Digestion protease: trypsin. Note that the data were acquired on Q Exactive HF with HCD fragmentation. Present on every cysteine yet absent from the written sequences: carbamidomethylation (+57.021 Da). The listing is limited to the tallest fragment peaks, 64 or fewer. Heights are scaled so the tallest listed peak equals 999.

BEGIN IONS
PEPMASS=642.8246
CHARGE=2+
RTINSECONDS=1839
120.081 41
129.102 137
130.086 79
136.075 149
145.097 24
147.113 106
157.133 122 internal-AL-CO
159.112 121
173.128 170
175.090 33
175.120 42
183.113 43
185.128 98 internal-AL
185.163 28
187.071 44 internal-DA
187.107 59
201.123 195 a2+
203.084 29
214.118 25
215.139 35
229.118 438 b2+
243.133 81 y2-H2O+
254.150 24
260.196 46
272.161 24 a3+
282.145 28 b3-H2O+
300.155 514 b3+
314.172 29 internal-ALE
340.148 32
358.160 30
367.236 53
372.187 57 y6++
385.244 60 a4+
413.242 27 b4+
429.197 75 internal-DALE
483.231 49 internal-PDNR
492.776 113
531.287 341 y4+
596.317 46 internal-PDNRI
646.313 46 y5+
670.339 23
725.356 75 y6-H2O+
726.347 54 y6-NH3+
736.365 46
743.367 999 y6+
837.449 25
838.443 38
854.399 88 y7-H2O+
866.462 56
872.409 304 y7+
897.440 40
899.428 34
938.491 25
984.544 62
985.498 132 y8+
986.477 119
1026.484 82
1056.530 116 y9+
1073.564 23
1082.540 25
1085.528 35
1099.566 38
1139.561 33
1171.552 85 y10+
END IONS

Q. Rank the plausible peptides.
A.
1. LDALEPDNRIE (0.99)

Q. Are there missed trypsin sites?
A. The number of missed sites is 1: after R9.

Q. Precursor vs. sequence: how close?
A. With a calculated m/z of 642.8251, the error comes to -0.9 ppm.